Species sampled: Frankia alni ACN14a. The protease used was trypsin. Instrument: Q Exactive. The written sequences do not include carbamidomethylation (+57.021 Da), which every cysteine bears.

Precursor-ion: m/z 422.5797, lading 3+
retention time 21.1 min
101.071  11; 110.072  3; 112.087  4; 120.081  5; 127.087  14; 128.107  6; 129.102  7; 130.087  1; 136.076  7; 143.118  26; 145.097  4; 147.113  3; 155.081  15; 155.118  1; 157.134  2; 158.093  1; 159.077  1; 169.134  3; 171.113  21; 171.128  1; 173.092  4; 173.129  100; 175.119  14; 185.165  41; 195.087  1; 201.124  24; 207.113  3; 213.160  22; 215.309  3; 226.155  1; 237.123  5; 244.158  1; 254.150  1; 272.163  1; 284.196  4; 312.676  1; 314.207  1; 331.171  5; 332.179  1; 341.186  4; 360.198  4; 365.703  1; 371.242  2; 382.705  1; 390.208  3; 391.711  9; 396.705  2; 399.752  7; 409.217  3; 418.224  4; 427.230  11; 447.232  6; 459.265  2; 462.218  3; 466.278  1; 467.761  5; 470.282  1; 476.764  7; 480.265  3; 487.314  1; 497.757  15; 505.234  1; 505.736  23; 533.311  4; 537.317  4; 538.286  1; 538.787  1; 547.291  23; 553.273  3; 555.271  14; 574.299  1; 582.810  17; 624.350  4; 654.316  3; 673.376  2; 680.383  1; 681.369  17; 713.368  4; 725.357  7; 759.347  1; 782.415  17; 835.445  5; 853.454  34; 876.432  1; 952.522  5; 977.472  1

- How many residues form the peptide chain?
  12 residues long.

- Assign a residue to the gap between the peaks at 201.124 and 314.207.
  Gap of 113.083 observed, consistent with residue mass 113.084 for leucine or isoleucine (L/I).

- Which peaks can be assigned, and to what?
  imm(R-NH3) (112.087), y1-H2O (129.102), y1-NH3 (130.087), imm(Y) (136.076), internal-VA-CO (143.118), internal-AT-CO (145.097), y1 (147.113), internal-AT-H2O (155.081), internal-TG (159.077), internal-VA (171.113), internal-AT (173.092), a2 (173.129), internal-VI-CO (185.165), b2 (201.124), internal-VI (213.160), internal-VAT-H2O (254.150), internal-VAT (272.163), internal-IVA (284.196), y5(2+) (312.676), b3 (314.207), y6-H2O(2+) (332.179), y6(2+) (341.186), y7-H2O(2+) (382.705), y7(2+) (391.711), y8-H2O(2+) (418.224), y8(2+) (427.230), y3 (466.278), y9-H2O(2+) (467.761), y9(2+) (476.764), y10(2+) (533.311), y4 (537.317), y5 (624.350), y6 (681.369), y7 (782.415), y8-H2O (835.445), y8 (853.454), y9 (952.522)

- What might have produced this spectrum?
  1. TVIVATGSAYRK (prob. 99%)

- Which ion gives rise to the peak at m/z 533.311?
  m/z 533.311 represents y10(2+), namely the last 10 residues (IVATGSAYRK), charge 2+.

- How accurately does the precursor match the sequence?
  The expected m/z is 422.5786, making the error +2.6 ppm.

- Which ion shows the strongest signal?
  That peak, m/z 173.129, is a2: the first 2 residues (TV), charge 1+, minus CO.